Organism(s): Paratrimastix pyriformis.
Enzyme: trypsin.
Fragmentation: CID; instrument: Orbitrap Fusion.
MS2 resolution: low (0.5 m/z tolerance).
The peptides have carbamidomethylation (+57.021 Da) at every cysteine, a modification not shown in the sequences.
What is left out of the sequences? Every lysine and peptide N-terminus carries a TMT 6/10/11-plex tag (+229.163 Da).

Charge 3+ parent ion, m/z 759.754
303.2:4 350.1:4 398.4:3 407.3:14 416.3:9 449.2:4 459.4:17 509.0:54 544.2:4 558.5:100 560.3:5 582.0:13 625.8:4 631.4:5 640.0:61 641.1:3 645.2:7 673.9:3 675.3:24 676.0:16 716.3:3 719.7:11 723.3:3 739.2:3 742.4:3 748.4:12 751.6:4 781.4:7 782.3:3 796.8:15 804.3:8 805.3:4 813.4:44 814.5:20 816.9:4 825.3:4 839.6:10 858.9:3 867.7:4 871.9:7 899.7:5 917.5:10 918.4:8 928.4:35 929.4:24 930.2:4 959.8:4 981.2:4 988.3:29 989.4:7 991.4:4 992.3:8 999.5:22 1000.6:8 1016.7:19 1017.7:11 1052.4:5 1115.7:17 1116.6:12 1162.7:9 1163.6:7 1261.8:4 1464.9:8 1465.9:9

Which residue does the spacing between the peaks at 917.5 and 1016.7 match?
Gap: 99.2 | Match: valine (V) | Residue mass: 99.1

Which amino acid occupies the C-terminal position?
It is arginine (R).

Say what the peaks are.
303.2 = y2+ +QR, 416.3 = y3+ +L, 544.2 = y4+ +Q, 645.2 = y5+ +T, 716.3 = y6+ +A, 813.4 = y7+ +P, 407.3 = y7++, 928.4 = y8+ +D, 999.5 = y9+ +A, 1162.7 = y10+ +Y, 582.0 = y10++, 804.3 = b5+, 917.5 = b6+ +I, 459.4 = b6++, 1016.7 = b7+ +V, 509.0 = b7++, 1115.7 = b8+ +V, 558.5 = b8++, 640.0 = b9++ +Y, 675.3 = b10++ +A, 1464.9 = b11+ +D, 781.4 = b12++ +P, 816.9 = b13++ +A, 867.7 = b14++ +T, 988.3 = b16++ +QL, 805.3 = b5+ M+1, 814.5 = y7+ M+1, 929.4 = y8+ M+1, 1000.6 = y9+ M+1, 1017.7 = b7+ M+1, 1116.6 = b8+ M+1, 1163.6 = y10+ M+1, 1465.9 = b11+ M+1

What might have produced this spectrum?
1) LCSTIIVVYADPATQLQR | 99%

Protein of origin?
Dephospho-CoA kinase (PAPYR_2187, A0ABQ8UT23), residues 429 to 446.